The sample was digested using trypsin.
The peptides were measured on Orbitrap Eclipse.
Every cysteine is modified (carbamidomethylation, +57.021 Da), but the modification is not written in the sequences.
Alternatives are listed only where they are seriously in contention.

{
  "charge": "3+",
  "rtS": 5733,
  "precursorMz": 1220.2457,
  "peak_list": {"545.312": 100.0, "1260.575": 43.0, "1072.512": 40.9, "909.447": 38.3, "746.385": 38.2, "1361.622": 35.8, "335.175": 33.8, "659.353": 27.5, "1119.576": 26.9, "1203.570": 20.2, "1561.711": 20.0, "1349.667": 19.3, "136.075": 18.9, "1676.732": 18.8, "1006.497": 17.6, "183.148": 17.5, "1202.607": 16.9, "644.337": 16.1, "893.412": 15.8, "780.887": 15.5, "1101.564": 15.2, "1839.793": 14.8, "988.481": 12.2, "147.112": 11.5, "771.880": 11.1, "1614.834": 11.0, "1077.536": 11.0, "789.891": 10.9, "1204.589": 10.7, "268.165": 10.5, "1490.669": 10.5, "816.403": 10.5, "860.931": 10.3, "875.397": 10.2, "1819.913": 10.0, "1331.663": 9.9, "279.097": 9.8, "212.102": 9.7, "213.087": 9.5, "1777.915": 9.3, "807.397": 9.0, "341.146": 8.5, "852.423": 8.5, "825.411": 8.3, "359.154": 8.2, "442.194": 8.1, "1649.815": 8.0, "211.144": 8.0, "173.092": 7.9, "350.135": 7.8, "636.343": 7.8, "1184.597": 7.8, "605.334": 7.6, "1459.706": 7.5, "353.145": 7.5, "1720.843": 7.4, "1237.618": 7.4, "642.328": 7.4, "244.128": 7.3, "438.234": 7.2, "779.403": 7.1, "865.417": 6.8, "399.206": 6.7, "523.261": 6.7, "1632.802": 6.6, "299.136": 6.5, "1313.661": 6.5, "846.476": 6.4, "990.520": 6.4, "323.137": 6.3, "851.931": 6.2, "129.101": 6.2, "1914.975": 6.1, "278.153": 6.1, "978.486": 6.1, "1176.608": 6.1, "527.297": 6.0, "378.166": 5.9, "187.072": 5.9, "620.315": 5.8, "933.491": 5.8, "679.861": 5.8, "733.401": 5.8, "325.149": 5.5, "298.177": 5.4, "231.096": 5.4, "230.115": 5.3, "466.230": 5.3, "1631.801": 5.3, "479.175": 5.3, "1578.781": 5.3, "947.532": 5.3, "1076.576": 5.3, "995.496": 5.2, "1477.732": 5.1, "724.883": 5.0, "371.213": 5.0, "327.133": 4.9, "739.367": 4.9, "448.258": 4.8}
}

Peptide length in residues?
It has 34 residues.

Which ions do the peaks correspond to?
147.112 -> y1 +K; 278.153 -> y2 +M; 335.175 -> y3 +G; 448.258 -> y4 +I; 545.312 -> y5 +P; 659.353 -> y6 +N; 746.385 -> y7 +S; 909.447 -> y8 +Y; 1072.512 -> y9 +Y; 1260.575 -> y11 +GM; 1361.622 -> y12 +T; 1490.669 -> y13 +E; 1561.711 -> y14 +A; 1676.732 -> y15 +D; 1839.793 -> y16 +Y; 187.072 -> b2 +EG; 893.412 -> b9; 1006.497 -> b10 +L; 1119.576 -> b11 +L; 1349.667 -> b13 +TE; 1477.732 -> b14 +Q; 739.367 -> b14^2; 1578.781 -> b15 +T; 789.891 -> b15^2; 1649.815 -> b16 +A; 825.411 -> b16^2; 1720.843 -> b17 +A; 860.931 -> b17^2; 1819.913 -> b18 +V; 129.101 -> y1-H2O; 642.328 -> y6-NH3; 353.145 -> b4-H2O; 466.230 -> b5-H2O; 875.397 -> b9-H2O; 988.481 -> b10-H2O; 1101.564 -> b11-H2O; 1202.607 -> b12-H2O; 1331.663 -> b13-H2O; 1459.706 -> b14-H2O; 780.887 -> b15-H2O^2; 1631.801 -> b16-H2O; 1632.802 -> b16-NH3; 816.403 -> b16-H2O^2; 851.931 -> b17-H2O^2; 852.423 -> b17-NH3^2; 865.417 -> a9; 173.092 -> internal TA; 183.148 -> internal PL-CO; 211.144 -> internal PL; 212.102 -> internal NP; 213.087 -> internal TE-H2O; 230.115 -> internal QT; 231.096 -> internal TE; 244.128 -> internal TAA; 268.165 -> internal PIG; 279.097 -> internal YD; 298.177 -> internal SPL; 299.136 -> internal SNP; 327.133 -> internal YY; 341.146 -> internal TEQ-H2O; 350.135 -> internal YDA; 359.154 -> internal TEQ; 378.166 -> internal VYD; 399.206 -> internal PIGM; 479.175 -> internal YDAE; 620.315 -> internal PLSQGH; 136.075 -> Imm-Y

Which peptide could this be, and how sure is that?
EGSPLSQGHLLTEQTAAVYDAETGMYYSNPIGMK (prob. 0.99)

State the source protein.
S15 sporozoite-expressed protein (TGME49_202390, S8F9B5), residues 361 to 394.

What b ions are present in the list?
b2, b9, b10, b11, b13, b14, b15, b16, b17 and b18.

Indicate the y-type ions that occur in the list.
y1, y2, y3, y4, y5, y6, y7, y8, y9, y11, y12, y13, y14, y15 and y16.

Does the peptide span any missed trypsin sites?
Missed cleavages: none.